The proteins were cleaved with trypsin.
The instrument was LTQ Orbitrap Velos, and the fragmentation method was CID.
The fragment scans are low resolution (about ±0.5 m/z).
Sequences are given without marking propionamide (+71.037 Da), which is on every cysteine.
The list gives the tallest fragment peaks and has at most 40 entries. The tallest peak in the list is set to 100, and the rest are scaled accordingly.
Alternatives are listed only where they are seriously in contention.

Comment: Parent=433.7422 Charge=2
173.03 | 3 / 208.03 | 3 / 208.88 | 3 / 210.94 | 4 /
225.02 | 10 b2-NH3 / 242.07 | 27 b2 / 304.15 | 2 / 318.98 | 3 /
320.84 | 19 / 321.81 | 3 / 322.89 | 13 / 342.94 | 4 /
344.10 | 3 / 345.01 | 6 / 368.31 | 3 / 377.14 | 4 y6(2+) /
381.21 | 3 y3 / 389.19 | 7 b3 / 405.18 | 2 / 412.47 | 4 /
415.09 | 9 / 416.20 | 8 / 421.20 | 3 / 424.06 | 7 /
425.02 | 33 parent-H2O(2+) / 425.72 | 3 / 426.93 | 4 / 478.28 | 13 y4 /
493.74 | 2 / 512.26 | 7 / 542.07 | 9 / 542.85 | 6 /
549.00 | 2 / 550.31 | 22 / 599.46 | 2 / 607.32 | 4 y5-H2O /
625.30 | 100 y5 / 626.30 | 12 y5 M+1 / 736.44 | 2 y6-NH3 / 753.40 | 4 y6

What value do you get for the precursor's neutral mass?
In daltons, 865.470, from (m/z − 1.00728) × 2.

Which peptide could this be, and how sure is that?
LQFPAYK
P(correct): 95%